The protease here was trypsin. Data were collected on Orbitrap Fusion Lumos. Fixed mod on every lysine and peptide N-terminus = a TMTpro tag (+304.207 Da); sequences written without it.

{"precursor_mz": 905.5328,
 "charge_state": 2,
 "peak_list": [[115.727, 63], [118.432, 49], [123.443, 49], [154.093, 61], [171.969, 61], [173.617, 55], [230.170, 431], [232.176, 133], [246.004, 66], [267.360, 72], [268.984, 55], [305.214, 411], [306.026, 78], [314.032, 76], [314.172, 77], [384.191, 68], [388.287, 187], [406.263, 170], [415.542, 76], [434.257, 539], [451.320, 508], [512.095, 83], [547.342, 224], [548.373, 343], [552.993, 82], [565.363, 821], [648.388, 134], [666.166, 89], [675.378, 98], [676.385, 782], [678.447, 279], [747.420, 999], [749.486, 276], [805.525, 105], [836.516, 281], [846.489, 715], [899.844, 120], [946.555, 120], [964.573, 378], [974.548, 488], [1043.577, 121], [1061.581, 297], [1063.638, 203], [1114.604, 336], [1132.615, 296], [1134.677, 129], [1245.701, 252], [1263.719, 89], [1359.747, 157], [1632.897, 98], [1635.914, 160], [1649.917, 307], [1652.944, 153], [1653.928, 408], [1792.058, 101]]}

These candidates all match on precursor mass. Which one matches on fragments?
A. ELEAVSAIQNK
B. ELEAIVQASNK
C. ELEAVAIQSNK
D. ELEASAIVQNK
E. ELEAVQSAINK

ELEAVQSAINK (E).

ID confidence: almost certain
Peak labels: y1 (451.320) | y2 (565.363) | y3 (678.447) | y4 (749.486) | y5 (836.516) | y6 (964.573) | y7 (1063.638) | y8 (1134.677) | y9 (1263.719) | b1 (434.257) | b2 (547.342) | b3 (676.385) | b4 (747.420) | b5 (846.489) | b6 (974.548) | b7 (1061.581) | b8 (1132.615) | b9 (1245.701) | b10 (1359.747) | b7-H2O (1043.577) | b8-H2O (1114.604) | a1 (406.263) | a3 (648.388) | a6 (946.555) | internal-LEA (314.172) | tag ion (305.214)